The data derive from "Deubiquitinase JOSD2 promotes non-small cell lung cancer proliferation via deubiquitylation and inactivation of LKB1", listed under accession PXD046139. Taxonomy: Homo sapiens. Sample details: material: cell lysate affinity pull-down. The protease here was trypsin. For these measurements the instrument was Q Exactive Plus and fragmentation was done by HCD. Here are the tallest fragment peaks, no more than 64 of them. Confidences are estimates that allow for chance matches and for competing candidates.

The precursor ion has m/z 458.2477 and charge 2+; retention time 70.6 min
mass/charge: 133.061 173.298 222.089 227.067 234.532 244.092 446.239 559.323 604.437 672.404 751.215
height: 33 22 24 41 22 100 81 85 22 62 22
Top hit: DQSNKPVK - 60%
Neutral mass: 914.481 Da
Marked peaks: 227.067 -> b2-NH3; 244.092 -> b2; 672.404 -> y6